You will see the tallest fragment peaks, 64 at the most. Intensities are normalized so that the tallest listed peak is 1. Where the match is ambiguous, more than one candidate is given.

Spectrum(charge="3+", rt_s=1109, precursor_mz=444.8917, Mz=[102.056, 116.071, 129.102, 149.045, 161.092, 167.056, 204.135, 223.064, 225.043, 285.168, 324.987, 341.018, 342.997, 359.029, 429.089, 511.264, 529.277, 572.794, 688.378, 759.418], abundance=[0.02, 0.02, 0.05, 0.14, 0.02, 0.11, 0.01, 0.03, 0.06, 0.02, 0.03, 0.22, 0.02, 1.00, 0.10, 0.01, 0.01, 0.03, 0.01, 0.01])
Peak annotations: 161.092 is a2, 529.277 is y10++, 572.794 is y11++, 688.378 is y6
Possible peptides:
1) STSSANPGNSVRR (90%)
Molecular formula: C51H89N21O21 | Intensity explained: 4% | Cleavages seen: 3 of 12 | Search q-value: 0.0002 | From protein: Kinesin-like protein KIF2C (Kif2c, Q922S8) | Taxon: Mus musculus | Measured neutral mass: 1331.653 Da | Residues the ladder does not order: S1-T2, S4-P7, G8-R13

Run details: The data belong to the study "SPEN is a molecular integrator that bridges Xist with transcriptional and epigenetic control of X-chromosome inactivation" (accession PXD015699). This sample is of Mus musculus origin. Conditions of this sample: material: nuclear extract; extract: GFP-trap immunoprecipitate. The protein sample was treated with trypsin for digestion. Precursors were fragmented using HCD; instrument: Q Exactive HF-X.